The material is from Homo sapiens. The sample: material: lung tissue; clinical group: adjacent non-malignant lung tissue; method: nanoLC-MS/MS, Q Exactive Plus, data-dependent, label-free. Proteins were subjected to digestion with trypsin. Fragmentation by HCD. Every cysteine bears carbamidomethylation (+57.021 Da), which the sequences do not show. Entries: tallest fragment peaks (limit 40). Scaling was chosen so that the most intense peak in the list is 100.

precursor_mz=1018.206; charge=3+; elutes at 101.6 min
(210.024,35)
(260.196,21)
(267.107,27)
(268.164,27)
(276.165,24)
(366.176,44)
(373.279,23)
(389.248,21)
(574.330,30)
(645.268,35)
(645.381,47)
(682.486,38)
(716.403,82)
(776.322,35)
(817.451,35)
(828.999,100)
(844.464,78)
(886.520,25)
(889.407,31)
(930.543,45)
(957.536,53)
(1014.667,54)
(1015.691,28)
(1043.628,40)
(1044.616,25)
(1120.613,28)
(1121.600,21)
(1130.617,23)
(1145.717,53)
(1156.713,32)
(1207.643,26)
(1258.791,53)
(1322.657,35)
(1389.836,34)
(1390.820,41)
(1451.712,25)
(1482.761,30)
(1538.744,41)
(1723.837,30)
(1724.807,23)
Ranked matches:
#1 EHVPQLLLLLTAGQSEDSYLQAANALTR as its M+1 isotope (fairly high)
Modified residues: none; Molecular formula: C134H219N37O44; Theoretical neutral mass: 3050.6037 Da; Share of listed intensity explained: 49%; Cleavages seen: 18 of 27; Source protein: Collagen alpha-3(VI) chain (COL6A3, P12111); Protein positions: 741-768; Precursor neutral mass: 3051.596 Da (M+1 peak); Residues whose order the peaks leave open: E1-H2, P4-L7, T11-A12, G13-Q14, N24-A25, T27-R28
Explained peaks:
| m/z | ion |
|---|---|
| 267.11 | b2 |
| 276.17 | y2 |
| 366.18 | b3 |
| 389.25 | y3 |
| 574.33 | y5 |
| 716.40 | y7 |
| 817.45 | b7 |
| 844.46 | y8 |
| 889.41 | y17-NH3++ |
| 930.54 | b8 |
| 957.54 | y9 |
| 1043.63 | b9 |
| 1120.61 | y10 |
| 1156.71 | b10 |
| 1207.64 | y11 |
| 1322.66 | y12 |
| 1451.71 | y13 |
| 1538.74 | y14 |
| 1723.84 | y16 |